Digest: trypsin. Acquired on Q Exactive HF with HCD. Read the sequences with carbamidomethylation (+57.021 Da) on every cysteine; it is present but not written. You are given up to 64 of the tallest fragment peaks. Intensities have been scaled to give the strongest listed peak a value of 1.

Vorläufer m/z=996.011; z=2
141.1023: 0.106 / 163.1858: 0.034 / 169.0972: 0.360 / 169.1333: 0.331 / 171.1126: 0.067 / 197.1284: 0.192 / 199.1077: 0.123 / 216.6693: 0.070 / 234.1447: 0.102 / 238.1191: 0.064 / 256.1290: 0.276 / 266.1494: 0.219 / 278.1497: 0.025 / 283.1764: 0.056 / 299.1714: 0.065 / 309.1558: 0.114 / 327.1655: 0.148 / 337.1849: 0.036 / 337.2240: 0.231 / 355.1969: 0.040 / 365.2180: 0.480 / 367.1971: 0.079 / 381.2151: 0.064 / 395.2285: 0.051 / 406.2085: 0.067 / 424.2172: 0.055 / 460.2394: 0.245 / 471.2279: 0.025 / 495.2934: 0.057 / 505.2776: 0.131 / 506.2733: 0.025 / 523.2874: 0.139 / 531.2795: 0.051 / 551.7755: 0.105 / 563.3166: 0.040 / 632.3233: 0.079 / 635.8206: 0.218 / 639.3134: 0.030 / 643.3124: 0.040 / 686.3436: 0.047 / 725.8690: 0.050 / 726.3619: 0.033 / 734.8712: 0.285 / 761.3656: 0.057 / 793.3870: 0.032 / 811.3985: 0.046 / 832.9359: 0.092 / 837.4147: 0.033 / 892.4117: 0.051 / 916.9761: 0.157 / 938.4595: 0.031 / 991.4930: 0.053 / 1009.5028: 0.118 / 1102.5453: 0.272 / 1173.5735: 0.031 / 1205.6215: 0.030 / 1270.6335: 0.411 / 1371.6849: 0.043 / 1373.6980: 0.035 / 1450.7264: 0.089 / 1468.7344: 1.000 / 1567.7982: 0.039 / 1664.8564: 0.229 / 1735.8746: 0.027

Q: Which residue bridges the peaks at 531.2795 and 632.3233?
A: That is a gap of 101.0438, so it matches threonine (T) (residue mass 101.0477).

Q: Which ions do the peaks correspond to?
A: 1468.7344 is y14, 365.2180 is int. PAPV, 1270.6335 is y12, 169.0972 is int. AP, 169.1333 is int. PV-CO, 734.8712 is y14^2, 256.1290 is b3, 1102.5453 is y10, 460.2394 is y4, 1664.8564 is y16, 266.1494 is int. PAP, 635.8206 is y12^2, 197.1284 is int. PV, 916.9761 is y18^2, 327.1655 is b4, 523.2874 is b6, 505.2776 is b6-H2O, 199.1077 is int. PT, 309.1558 is b4-H2O, 141.1023 is int. AP-CO, 551.7755 is y10^2, 234.1447 is y2, 832.9359 is y16^2, 1450.7264 is y14-H2O, 367.1971 is int. PTPA, 632.3233 is y6, 171.1126 is int. PT-CO, 406.2085 is b5-H2O, 299.1714 is a4, 238.1191 is b3-H2O, 495.2934 is a6, 761.3656 is y7, 424.2172 is b5, 531.2795 is y5, 395.2285 is int. PVPT, 892.4117 is y8, 725.8690 is y14-H2O^2, 686.3436 is y13^2, 1371.6849 is y13, 563.3166 is int. PAPVPT, 643.3124 is int. PLMETA, 1567.7982 is y15, 337.1849 is int. APAP, 726.3619 is y14-NH3^2, 1173.5735 is y11, 639.3134 is int. PAPLME, 471.2279 is int. PLME

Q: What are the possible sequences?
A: SAPAPVPTPAPLMETAPESK
Confidence: 99%